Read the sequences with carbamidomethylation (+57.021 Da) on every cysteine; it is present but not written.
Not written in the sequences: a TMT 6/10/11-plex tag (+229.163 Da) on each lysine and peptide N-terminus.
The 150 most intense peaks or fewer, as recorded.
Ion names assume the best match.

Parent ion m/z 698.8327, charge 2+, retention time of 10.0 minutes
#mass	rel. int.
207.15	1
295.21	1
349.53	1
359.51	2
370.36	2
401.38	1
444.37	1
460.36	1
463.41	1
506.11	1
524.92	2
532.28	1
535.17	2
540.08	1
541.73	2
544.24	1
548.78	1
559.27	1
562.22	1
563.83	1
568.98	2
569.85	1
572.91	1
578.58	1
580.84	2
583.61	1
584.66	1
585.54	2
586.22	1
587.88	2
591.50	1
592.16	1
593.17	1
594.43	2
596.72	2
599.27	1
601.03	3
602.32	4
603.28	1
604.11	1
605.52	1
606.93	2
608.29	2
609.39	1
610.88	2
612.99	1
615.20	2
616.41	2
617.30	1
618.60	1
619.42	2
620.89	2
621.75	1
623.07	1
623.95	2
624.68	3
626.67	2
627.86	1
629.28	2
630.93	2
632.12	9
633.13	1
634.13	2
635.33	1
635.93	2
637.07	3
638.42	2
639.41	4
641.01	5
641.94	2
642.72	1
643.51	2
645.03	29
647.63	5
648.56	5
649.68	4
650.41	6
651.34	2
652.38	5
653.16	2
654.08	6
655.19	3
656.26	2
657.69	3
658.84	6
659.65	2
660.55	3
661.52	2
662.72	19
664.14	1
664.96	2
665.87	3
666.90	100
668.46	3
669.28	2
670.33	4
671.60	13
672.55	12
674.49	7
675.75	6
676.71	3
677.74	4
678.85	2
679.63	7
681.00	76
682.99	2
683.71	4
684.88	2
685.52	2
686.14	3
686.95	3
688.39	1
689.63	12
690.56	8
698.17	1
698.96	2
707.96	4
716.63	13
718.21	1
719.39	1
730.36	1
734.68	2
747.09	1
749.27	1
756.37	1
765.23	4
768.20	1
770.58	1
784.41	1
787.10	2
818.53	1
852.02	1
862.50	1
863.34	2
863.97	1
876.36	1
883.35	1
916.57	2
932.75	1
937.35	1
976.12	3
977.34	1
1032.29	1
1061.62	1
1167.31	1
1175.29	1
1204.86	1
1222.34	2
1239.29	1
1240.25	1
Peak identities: 689.63: p-18(2+), 632.12: b4, 765.23: y6, 863.34: y7-17, 633.13: b4 13C
Hits:
1. TEGDSQEM(ox)VR - fairly confident
Calculated mass: 1395.6503 Da
Cleavages seen: 1 of 9
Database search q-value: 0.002
Source protein: Inhibitor of nuclear factor kappa-B kinase subunit beta (IKBKB, O14920)
Taxon: Homo sapiens
Order taken from the database: T1-D4, S5-R10

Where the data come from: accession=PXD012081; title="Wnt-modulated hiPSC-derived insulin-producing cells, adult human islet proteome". This one is from Homo sapiens. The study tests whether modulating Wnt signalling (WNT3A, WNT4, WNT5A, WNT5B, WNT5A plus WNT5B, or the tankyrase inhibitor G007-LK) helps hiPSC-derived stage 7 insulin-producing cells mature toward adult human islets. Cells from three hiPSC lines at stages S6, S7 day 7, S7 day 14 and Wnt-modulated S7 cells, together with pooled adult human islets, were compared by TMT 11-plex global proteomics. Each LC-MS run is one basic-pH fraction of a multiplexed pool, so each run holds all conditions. The sample: run type: fraction series; material: hiPSC-derived pancreatic endocrine cells and adult pancreatic islets (mixed in TMT pool); extract: basic pH reversed-phase peptide fraction. The digesting enzyme was trypsin. Mass spectrometer: Orbitrap Fusion. Fragmentation method: CID. Expect fragment mass errors of up to 0.5 m/z.